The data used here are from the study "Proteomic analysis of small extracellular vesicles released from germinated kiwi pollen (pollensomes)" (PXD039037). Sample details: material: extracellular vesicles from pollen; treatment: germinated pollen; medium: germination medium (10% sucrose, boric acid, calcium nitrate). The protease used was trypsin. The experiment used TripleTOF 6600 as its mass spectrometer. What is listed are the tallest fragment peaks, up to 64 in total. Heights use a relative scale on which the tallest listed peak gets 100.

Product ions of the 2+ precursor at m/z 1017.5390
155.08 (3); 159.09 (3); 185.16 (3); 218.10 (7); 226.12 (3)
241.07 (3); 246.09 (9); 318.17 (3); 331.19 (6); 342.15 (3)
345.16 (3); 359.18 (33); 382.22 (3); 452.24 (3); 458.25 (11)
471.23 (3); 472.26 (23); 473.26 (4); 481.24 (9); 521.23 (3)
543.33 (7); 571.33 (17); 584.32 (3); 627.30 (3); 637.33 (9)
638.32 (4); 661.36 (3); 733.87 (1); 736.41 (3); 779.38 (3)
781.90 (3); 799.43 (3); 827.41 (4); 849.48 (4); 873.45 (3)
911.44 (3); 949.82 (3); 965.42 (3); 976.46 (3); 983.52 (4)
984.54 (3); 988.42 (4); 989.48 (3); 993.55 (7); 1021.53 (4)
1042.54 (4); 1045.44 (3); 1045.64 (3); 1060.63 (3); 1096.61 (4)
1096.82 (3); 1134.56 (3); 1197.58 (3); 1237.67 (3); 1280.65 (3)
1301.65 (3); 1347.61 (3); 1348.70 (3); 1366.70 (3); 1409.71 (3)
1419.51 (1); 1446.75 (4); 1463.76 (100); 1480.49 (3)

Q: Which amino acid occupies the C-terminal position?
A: Lysine, i.e. K.

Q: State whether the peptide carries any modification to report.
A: Nope.

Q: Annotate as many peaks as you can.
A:
- a2, 218.10
- b2, 246.09
- y3, 318.17
- b3-NH3, 342.15
- b3, 359.18
- PEMI internal, 471.23
- b4, 472.26
- y4, 481.24
- b5, 571.33
- y6, 637.33
- y7, 736.41
- y15^2+, 781.90
- y8, 849.48
- b8-NH3, 911.44
- y10, 993.55
- y12, 1237.67
- y13-H2O, 1348.70
- y13, 1366.70
- y14-NH3, 1446.75
- y14, 1463.76

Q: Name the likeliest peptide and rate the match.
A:
1) NMIIVPEMIGSIVGVYNGK, probability 0.99

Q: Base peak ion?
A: Peak at m/z 1463.76, assigned y14: the last 14 residues (PEMIGSIVGVYNGK), charge 1+.